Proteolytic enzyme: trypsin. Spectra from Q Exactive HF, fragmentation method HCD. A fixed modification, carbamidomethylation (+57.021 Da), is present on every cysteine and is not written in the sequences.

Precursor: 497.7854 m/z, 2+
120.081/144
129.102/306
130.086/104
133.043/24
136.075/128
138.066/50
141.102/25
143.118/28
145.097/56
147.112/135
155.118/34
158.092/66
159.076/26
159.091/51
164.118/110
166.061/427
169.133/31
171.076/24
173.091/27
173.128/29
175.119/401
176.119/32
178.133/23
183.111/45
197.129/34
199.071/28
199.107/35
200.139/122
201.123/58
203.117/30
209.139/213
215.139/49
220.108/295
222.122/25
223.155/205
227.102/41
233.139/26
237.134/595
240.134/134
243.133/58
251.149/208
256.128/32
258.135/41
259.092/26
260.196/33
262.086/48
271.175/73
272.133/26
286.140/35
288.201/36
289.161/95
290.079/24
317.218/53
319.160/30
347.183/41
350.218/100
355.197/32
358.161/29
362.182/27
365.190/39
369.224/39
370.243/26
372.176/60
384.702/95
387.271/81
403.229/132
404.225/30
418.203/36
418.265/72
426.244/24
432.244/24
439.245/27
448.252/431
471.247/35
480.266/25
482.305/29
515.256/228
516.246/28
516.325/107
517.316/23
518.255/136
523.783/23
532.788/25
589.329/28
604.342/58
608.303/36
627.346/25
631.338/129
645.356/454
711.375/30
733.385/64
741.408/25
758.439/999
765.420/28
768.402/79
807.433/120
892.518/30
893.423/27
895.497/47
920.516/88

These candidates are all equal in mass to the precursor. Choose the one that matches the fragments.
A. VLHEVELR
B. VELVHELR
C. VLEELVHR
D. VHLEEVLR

D

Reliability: confident
Fragment ions:
y1-NH3 158.092
y1 175.119
a2 209.139
internal-LE-CO 215.139
internal-HL-CO 223.155
b2 237.134
b4^2 240.134
internal-LE 243.133
internal-HL 251.149
internal-EE 259.092
y2-NH3 271.175
y2 288.201
b3 350.218
internal-EEV 358.161
y3-NH3 370.243
internal-LEE 372.176
y3 387.271
y7-H2O^2 439.245
y7^2 448.252
internal-LEEV 471.247
b5 608.303
y5-H2O 627.346
y5 645.356
y6-NH3 741.408
y6 758.439
y7 895.497